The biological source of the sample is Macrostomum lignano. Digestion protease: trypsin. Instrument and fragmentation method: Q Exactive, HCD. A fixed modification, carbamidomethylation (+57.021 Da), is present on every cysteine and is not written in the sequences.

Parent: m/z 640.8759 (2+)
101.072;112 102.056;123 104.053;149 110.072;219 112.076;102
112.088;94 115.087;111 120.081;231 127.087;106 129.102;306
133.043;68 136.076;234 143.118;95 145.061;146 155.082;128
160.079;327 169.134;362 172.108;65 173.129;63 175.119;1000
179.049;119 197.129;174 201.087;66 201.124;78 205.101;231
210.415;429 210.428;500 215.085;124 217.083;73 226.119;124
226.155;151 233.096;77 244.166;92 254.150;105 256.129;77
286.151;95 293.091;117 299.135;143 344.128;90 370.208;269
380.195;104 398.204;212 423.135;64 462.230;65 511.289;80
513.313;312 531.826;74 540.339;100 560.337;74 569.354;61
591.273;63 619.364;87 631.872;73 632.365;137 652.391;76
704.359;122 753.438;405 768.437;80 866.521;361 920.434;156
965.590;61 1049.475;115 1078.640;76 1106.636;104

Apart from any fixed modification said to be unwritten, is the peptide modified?
Modifications to report: none.

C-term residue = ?
Arginine [R].

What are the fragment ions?
| m/z | ion |
|---|---|
| 101.072 | imm. Q |
| 112.088 | imm. R-NH3 |
| 145.061 | b2 |
| 175.119 | y1 |
| 254.150 | int(GPV) |
| 286.151 | y2-NH3 |
| 299.135 | b4 |
| 370.208 | a5 |
| 380.195 | b5-H2O |
| 398.204 | b5 |
| 511.289 | b6 |
| 513.313 | y4 |
| 531.826 | y9-NH3++ |
| 540.339 | y9++ |
| 560.337 | y10-NH3++ |
| 631.872 | precursor-H2O++ |
| 632.365 | precursor-NH3++ |
| 652.391 | y5-NH3 |
| 753.438 | y6-NH3 |
| 768.437 | b8 |
| 866.521 | y7-NH3 |
| 965.590 | y8-NH3 |
| 1078.640 | a11 |
| 1106.636 | b11 |

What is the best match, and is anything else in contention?
SGGPVLTRPLQR
Confidence: secure

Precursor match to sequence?
Theoretical m/z 640.8753; mass error +0.9 ppm.

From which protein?
FAD-binding PCMH-type domain-containing protein (A0A1I8HM24), residues 575 to 586; it is shared, with other genes numbering 11.

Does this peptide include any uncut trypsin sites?
Zero.

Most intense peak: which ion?
m/z 175.119, ion y1, the last residue (R), charge 1+.